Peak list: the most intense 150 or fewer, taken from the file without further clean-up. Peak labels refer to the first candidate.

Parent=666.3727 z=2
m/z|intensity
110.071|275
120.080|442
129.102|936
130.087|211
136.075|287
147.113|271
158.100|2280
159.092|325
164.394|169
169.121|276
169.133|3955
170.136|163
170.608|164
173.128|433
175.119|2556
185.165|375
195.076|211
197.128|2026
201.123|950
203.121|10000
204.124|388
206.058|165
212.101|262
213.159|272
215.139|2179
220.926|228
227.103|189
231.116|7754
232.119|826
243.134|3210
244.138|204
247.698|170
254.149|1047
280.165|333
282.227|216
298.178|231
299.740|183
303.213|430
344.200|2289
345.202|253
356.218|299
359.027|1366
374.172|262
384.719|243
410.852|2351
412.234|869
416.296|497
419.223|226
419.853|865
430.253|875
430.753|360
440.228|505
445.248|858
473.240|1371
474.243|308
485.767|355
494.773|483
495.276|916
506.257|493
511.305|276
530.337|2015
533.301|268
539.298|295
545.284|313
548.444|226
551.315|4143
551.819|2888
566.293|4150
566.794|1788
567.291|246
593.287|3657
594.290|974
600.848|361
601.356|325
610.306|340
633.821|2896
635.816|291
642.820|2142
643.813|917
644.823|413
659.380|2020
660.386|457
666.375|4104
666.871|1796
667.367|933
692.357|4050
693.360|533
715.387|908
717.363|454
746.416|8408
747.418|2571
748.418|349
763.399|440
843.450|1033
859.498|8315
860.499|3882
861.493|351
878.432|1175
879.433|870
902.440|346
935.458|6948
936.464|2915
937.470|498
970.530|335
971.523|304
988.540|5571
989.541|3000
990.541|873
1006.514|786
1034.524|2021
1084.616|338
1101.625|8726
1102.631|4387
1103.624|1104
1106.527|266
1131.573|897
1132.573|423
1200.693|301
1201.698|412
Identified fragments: 175.119 [y1], 303.213 [y2], 416.296 [y3], 530.337 [y4], 659.380 [y5], 746.416 [y6], 859.498 [y7], 430.253 [y7(2+)], 988.540 [y8], 494.773 [y8(2+)], 1101.625 [y9], 551.315 [y9(2+)], 1200.693 [y10], 600.848 [y10(2+)], 231.116 [b2], 344.200 [b3], 473.240 [b4], 970.530 [y8-H2O], 485.767 [y8-H2O(2+)], 203.121 [a2], 445.248 [a4], 666.375 [precursor(2+)], 173.128 [internal-LS-CO], 185.165 [internal-VL-CO], 201.123 [internal-LS], 213.159 [internal-VL], 215.139 [internal-LE-CO], 243.134 [internal-LE], 356.218 [internal-LEL], 204.124 [a2 M+1], 232.119 [b2 M+1], 244.138 [internal-LE M+1], 345.202 [b3 M+1], 430.753 [y7(2+) M+1], 474.243 [b4 M+1], 551.819 [y9(2+) M+1], 660.386 [y5 M+1], 666.871 [precursor(2+) M+1], 747.418 [y6 M+1], 748.418 [y6 M+2], 860.499 [y7 M+1], 989.541 [y8 M+1], 990.541 [y8 M+2], 1102.631 [y9 M+1], 1201.698 [y10 M+1]
Rank 1: MVLELSENLKR
Probability correct: 0.99
Other contenders: -
Formula: C57H102N16O18S | Theoretical neutral mass: 1330.7279 Da | Precursor error: +2.2 ppm | Share of listed intensity explained: 59% | Cleavages seen: 10 of 10 | Neutral mass: 1330.731 Da

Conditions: The sample is from Homo sapiens. Tandem mass spectra were obtained by HCD.